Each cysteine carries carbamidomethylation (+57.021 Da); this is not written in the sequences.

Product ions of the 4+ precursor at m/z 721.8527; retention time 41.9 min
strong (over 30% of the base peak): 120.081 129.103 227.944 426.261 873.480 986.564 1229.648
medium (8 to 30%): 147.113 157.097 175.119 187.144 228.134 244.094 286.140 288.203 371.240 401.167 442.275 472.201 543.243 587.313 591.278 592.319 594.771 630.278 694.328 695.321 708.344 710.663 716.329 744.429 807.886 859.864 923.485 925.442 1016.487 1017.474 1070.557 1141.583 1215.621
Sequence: GVAGDW[Dioxidation]KNHFTVAQAEAFDEIYQKK (35%); alternatively something else (65%)
Fragment ions: 120.081 = imm F, 129.103 = a2, 147.113 = y1, 157.097 = b2, 228.134 = b3, 244.094 = internal AGD, 708.344 = b13^2, 807.886 = b15^2, 923.485 = y7, 1070.557 = y8, 1141.583 = y9

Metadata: Species in the dataset: Mus musculus and Heterocephalus glaber. Recorded for this sample: extract: in-gel tryptic digest. Cleavage enzyme: trypsin. Recorded with HCD fragmentation (instrument: Orbitrap Exploris 480).